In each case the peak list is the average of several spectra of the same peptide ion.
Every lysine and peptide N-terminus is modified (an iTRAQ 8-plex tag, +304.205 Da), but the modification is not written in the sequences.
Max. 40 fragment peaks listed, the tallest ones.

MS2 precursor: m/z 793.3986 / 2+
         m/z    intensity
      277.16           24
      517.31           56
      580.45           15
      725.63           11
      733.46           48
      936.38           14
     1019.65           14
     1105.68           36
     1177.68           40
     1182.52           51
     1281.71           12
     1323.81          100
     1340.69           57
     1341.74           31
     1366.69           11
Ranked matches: {"VISELGDSAFED": "fairly confident, 90%"}
Mods: only the fixed ones
Molecular formula: C62[13C]7H108N15[15N]O26
Cleavages seen: 5 of 11
Fragment assignments: b2 at 517.31, b4 at 733.46, b8 at 1105.68, y11 at 1182.52, b10 at 1323.81

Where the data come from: This sample is of Arabidopsis thaliana origin. The fragmentation method was CID. Fragment m/z values are accurate only to about 0.5.